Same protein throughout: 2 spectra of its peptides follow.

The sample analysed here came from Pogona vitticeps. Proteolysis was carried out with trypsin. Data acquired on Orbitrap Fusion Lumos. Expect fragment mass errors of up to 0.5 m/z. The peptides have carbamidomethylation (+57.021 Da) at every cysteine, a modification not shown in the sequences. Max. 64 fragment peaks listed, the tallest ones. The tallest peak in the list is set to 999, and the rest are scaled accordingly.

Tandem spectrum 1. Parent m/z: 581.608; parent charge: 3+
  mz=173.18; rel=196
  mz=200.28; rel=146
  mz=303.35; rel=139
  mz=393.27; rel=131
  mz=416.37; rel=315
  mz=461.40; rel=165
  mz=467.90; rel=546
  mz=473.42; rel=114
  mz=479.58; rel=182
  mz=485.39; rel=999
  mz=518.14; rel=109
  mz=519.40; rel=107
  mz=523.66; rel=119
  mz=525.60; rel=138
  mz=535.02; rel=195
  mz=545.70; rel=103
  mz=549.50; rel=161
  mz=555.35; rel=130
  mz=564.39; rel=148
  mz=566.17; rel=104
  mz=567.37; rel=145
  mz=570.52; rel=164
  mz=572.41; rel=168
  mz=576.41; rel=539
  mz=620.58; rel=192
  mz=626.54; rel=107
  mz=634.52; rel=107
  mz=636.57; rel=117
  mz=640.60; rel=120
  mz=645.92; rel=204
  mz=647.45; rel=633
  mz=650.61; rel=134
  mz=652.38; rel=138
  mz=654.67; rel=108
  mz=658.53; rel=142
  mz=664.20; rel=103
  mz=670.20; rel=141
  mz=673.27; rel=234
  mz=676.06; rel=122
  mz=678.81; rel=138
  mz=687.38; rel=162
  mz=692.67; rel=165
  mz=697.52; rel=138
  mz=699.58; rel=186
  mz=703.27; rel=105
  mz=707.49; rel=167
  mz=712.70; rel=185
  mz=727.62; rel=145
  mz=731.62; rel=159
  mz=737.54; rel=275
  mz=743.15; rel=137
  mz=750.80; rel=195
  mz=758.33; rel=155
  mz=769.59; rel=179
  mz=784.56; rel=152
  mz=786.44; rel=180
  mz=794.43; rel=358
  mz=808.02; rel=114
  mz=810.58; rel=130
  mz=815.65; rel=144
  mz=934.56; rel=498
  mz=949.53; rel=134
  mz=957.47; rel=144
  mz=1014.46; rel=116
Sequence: KSKCPANYFACPSGR
Assignment confidence: 99%
Other candidates: none
Identified fragments:
  mz=173.18; rel=196; label=n/a
  mz=200.28; rel=146; label=n/a
  mz=303.35; rel=139; label=n/a
  mz=393.27; rel=131; label=n/a
  mz=416.37; rel=315; label=y4+
  mz=461.40; rel=165; label=n/a
  mz=467.90; rel=546; label=n/a
  mz=473.42; rel=114; label=n/a
  mz=479.58; rel=182; label=y8++
  mz=485.39; rel=999; label=n/a
  mz=518.14; rel=109; label=n/a
  mz=519.40; rel=107; label=n/a
  mz=523.66; rel=119; label=n/a
  mz=525.60; rel=138; label=n/a
  mz=535.02; rel=195; label=n/a
  mz=545.70; rel=103; label=n/a
  mz=549.50; rel=161; label=n/a
  mz=555.35; rel=130; label=n/a
  mz=564.39; rel=148; label=n/a
  mz=566.17; rel=104; label=n/a
  mz=567.37; rel=145; label=n/a
  mz=570.52; rel=164; label=n/a
  mz=572.41; rel=168; label=n/a
  mz=576.41; rel=539; label=y5+
  mz=620.58; rel=192; label=y11++
  mz=626.54; rel=107; label=n/a
  mz=634.52; rel=107; label=n/a
  mz=636.57; rel=117; label=n/a
  mz=640.60; rel=120; label=n/a
  mz=645.92; rel=204; label=n/a
  mz=647.45; rel=633; label=y6+
  mz=650.61; rel=134; label=n/a
  mz=652.38; rel=138; label=n/a
  mz=654.67; rel=108; label=n/a
  mz=658.53; rel=142; label=n/a
  mz=664.20; rel=103; label=n/a
  mz=670.20; rel=141; label=n/a
  mz=673.27; rel=234; label=n/a
  mz=676.06; rel=122; label=n/a
  mz=678.81; rel=138; label=n/a
  mz=687.38; rel=162; label=n/a
  mz=692.67; rel=165; label=n/a
  mz=697.52; rel=138; label=n/a
  mz=699.58; rel=186; label=n/a
  mz=703.27; rel=105; label=n/a
  mz=707.49; rel=167; label=n/a
  mz=712.70; rel=185; label=n/a
  mz=727.62; rel=145; label=n/a
  mz=731.62; rel=159; label=n/a
  mz=737.54; rel=275; label=n/a
  mz=743.15; rel=137; label=n/a
  mz=750.80; rel=195; label=n/a
  mz=758.33; rel=155; label=n/a
  mz=769.59; rel=179; label=n/a
  mz=784.56; rel=152; label=n/a
  mz=786.44; rel=180; label=b7+
  mz=794.43; rel=358; label=y7+
  mz=808.02; rel=114; label=y14++
  mz=810.58; rel=130; label=n/a
  mz=815.65; rel=144; label=n/a
  mz=934.56; rel=498; label=n/a
  mz=949.53; rel=134; label=b8+
  mz=957.47; rel=144; label=y8+
  mz=1014.46; rel=116; label=n/a

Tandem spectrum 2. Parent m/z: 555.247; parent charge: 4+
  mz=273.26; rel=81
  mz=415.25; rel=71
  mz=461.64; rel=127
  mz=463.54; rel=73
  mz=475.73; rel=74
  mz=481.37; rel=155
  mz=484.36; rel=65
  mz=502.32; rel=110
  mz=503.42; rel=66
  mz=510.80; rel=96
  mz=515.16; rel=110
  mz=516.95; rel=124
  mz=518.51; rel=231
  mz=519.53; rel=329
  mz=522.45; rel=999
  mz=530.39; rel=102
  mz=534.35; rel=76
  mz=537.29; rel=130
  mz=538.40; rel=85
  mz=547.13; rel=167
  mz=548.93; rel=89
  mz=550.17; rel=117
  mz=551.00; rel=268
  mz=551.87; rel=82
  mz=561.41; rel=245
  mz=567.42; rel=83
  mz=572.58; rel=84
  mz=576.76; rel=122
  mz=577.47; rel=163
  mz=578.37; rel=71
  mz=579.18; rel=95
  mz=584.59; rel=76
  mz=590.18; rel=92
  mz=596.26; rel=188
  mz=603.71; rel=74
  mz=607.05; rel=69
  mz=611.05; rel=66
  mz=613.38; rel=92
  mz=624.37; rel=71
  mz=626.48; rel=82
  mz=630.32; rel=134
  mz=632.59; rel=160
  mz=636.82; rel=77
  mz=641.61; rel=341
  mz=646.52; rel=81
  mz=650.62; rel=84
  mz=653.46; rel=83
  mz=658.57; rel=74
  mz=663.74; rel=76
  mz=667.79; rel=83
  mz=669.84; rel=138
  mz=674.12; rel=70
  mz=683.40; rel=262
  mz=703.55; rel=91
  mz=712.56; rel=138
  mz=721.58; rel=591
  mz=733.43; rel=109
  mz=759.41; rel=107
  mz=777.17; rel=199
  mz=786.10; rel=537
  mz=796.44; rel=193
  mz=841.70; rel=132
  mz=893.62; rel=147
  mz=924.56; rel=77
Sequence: QSGCSQECEDLKIGYKCR
Assignment confidence: 99%
Other candidates: none
Identified fragments:
  mz=273.26; rel=81; label=b3+
  mz=415.25; rel=71; label=b4-H2O+
  mz=461.64; rel=127; label=n/a
  mz=463.54; rel=73; label=n/a
  mz=475.73; rel=74; label=n/a
  mz=481.37; rel=155; label=n/a
  mz=484.36; rel=65; label=n/a
  mz=502.32; rel=110; label=n/a
  mz=503.42; rel=66; label=n/a
  mz=510.80; rel=96; label=n/a
  mz=515.16; rel=110; label=n/a
  mz=516.95; rel=124; label=n/a
  mz=518.51; rel=231; label=n/a
  mz=519.53; rel=329; label=y8++
  mz=522.45; rel=999; label=n/a
  mz=530.39; rel=102; label=n/a
  mz=534.35; rel=76; label=n/a
  mz=537.29; rel=130; label=n/a
  mz=538.40; rel=85; label=n/a
  mz=547.13; rel=167; label=n/a
  mz=548.93; rel=89; label=n/a
  mz=550.17; rel=117; label=n/a
  mz=551.00; rel=268; label=precursor-H2O++++
  mz=551.87; rel=82; label=n/a
  mz=561.41; rel=245; label=n/a
  mz=567.42; rel=83; label=n/a
  mz=572.58; rel=84; label=n/a
  mz=576.76; rel=122; label=y9++
  mz=577.47; rel=163; label=n/a
  mz=578.37; rel=71; label=n/a
  mz=579.18; rel=95; label=n/a
  mz=584.59; rel=76; label=n/a
  mz=590.18; rel=92; label=n/a
  mz=596.26; rel=188; label=y14+++
  mz=603.71; rel=74; label=n/a
  mz=607.05; rel=69; label=n/a
  mz=611.05; rel=66; label=n/a
  mz=613.38; rel=92; label=n/a
  mz=624.37; rel=71; label=n/a
  mz=626.48; rel=82; label=y4+
  mz=630.32; rel=134; label=b6-H2O+
  mz=632.59; rel=160; label=n/a
  mz=636.82; rel=77; label=n/a
  mz=641.61; rel=341; label=y10++
  mz=646.52; rel=81; label=n/a
  mz=650.62; rel=84; label=n/a
  mz=653.46; rel=83; label=n/a
  mz=658.57; rel=74; label=n/a
  mz=663.74; rel=76; label=n/a
  mz=667.79; rel=83; label=n/a
  mz=669.84; rel=138; label=n/a
  mz=674.12; rel=70; label=n/a
  mz=683.40; rel=262; label=y5+
  mz=703.55; rel=91; label=n/a
  mz=712.56; rel=138; label=n/a
  mz=721.58; rel=591; label=y11++
  mz=733.43; rel=109; label=n/a
  mz=759.41; rel=107; label=b13-H2O++ or b7-H2O+
  mz=777.17; rel=199; label=b7+ or y12-H2O++
  mz=786.10; rel=537; label=y12++
  mz=796.44; rel=193; label=y6+
  mz=841.70; rel=132; label=n/a
  mz=893.62; rel=147; label=y14++
  mz=924.56; rel=77; label=y7+

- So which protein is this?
  Prolow-density lipoprotein receptor-related protein 1 isoform X1 (LRP1, A0A6J0SDP0).